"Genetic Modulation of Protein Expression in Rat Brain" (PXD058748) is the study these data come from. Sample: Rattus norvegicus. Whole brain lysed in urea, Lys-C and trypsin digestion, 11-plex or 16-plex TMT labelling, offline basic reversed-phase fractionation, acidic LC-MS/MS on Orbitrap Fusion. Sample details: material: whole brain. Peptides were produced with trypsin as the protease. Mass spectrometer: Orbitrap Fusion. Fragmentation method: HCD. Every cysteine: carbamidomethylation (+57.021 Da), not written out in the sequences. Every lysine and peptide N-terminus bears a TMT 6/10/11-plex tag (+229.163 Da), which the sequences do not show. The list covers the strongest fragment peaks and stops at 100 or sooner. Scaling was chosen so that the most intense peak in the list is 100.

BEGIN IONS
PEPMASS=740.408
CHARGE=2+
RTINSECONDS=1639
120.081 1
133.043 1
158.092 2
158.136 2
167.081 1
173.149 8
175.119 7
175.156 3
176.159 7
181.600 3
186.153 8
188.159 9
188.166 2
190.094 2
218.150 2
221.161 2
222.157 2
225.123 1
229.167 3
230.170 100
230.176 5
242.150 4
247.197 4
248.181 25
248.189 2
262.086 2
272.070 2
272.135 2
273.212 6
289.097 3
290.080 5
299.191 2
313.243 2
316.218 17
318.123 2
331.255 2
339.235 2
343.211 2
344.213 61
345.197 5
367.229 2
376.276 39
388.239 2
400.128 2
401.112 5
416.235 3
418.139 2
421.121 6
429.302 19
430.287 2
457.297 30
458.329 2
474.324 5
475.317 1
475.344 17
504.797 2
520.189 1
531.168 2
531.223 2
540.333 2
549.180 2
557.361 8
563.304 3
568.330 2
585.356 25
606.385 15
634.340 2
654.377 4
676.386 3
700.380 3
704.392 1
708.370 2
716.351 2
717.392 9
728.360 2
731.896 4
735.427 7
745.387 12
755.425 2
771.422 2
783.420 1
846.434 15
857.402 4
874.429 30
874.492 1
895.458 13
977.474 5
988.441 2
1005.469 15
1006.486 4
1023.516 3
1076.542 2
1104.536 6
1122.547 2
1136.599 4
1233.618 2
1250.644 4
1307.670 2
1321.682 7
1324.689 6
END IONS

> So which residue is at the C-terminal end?
Lysine (K).

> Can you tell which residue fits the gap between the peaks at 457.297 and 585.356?
With a residue mass of 128.059, glutamine (Q) matches the gap of 128.059.

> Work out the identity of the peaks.
y1 376.276, y2 475.344, y3 606.385, y4 735.427, y5 895.458, y6 1023.516, y7 1136.599, b1 344.213, b2 457.297, b3 585.356, b4 745.387, b5 874.429, b6 1005.469, b7 1104.536, y6-NH3 1006.486, b3-NH3 568.330, b4-NH3 728.360, b5-NH3 857.402, b6-NH3 988.441, a1 316.218, a2 429.302, a3 557.361, a4 717.392, a5 846.434, a6 977.474, a7 1076.542, p-NH3²⁺ 731.896, internal LQ 242.150, internal CE-CO 262.086, internal CE-H2O 272.070, internal QC 289.097, internal CE 290.080, internal QCE-H2O 400.128, internal QCE 418.139, internal CEM 421.121, internal CEMV 520.189, internal LQCE 531.223, internal QCEM 549.180, imm C(cam) 133.043, tag ion 230.170

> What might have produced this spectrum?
{"NLQCEMVK": "confident, 99%"}

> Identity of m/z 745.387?
The peak at m/z 745.387 comes from b4, that is, the first 4 residues (NLQC), charge 1+.

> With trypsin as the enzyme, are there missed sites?
There are none.

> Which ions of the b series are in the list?
b1, b2, b3, b4, b5, b6 and b7.